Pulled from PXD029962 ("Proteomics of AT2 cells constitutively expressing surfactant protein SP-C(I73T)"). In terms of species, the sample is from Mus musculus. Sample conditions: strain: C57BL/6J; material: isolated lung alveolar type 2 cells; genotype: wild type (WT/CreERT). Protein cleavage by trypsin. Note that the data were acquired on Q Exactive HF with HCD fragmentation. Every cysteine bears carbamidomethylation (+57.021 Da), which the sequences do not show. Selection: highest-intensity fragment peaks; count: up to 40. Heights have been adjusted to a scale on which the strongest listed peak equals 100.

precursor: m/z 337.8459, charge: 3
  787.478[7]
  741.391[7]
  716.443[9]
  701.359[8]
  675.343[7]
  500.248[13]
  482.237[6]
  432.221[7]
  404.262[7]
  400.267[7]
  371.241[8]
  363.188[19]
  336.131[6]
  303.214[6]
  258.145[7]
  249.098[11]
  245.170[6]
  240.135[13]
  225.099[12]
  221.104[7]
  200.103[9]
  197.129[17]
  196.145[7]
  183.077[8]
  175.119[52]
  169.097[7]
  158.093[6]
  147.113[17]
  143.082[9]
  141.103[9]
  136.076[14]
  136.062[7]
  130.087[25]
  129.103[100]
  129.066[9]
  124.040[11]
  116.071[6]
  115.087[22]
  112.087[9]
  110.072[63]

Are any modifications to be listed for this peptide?
No, none.

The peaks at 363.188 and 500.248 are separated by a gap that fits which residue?
Measured gap 137.060 versus residue mass 137.059: a match to histidine (H).

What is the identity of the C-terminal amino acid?
It is lysine (K).

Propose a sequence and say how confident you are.
AAQLQHSEK (secure)

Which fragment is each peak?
{"imm H": 110.072, "a2": 115.087, "y1-H2O": 129.103, "y1-NH3": 130.087, "b2": 143.082, "y1": 147.113, "y2-H2O": 258.145, "y3": 363.188, "y4-H2O": 482.237, "y4": 500.248, "y6": 741.391}

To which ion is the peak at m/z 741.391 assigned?
For m/z 741.391, the assignment is y6: the last 6 residues (LQHSEK), charge 1+.

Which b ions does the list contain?
b2.

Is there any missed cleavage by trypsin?
None were missed.

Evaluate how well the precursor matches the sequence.
The error is +1.3 ppm, given a calculated m/z of 337.8454.